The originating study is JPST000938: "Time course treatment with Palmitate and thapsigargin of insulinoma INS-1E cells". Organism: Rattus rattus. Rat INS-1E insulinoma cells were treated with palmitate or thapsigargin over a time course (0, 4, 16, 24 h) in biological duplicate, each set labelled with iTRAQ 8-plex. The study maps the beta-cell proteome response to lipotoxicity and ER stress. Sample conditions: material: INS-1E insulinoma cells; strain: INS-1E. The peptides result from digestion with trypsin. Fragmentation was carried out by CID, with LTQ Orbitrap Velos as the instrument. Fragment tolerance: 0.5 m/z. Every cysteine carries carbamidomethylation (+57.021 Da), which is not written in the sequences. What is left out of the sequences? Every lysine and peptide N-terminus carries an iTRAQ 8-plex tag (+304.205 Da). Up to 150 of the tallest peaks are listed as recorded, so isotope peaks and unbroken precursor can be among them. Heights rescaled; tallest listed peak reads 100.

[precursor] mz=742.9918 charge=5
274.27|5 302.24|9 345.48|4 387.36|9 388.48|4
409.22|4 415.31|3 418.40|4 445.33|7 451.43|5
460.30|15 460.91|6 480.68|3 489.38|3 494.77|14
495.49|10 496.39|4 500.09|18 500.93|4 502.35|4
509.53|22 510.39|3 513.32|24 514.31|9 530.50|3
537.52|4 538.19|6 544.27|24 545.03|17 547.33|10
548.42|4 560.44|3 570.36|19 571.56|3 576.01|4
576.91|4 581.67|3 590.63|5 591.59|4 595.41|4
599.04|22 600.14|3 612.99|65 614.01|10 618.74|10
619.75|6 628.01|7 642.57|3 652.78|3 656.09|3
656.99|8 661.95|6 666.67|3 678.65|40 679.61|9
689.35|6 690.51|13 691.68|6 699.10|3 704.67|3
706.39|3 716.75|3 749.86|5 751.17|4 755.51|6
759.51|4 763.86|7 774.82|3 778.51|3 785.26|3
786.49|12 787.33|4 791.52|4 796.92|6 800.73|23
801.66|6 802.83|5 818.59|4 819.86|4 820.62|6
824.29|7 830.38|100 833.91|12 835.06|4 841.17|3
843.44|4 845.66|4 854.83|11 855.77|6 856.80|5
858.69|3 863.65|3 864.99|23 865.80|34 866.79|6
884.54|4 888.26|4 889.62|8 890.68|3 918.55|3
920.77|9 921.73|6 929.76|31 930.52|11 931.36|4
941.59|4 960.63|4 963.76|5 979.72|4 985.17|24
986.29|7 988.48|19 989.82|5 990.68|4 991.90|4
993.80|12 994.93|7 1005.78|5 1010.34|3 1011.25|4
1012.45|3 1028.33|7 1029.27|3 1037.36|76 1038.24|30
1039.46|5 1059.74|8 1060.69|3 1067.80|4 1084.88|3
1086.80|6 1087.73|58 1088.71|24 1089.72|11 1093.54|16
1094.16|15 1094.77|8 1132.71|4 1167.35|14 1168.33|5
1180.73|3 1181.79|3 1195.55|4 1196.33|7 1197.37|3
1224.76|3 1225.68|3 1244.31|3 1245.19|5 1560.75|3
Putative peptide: LRDEAVVHPGFLSQEEEDTLTRELEPQLR (confidence 99%)
PTMs: only the fixed ones; Cleavages seen: 17 of 28; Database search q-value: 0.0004; Order taken from the database: R2-D3, P9-G10, E16-D18, T19-R22, L24-E25, P26-R29
Ion assignments: 418.40: b1, 494.77: b6(2+), 513.32: y4, 514.31: y4 M+1, 544.27: b7(2+), 612.99: b8(2+), 678.65: y11(2+), 689.35: b3, 755.51: y6, 818.59: b4, 864.99: y14(2+), 884.54: y7, 889.62: b5, 890.68: b5 M+1, 929.76: y15(2+), 988.48: b6, 993.80: y16(2+), 1037.36: y17(2+), 1087.73: b7, 1088.71: b7 M+1, 1093.54: y18(2+), 1167.35: y19(2+), 1224.76: b8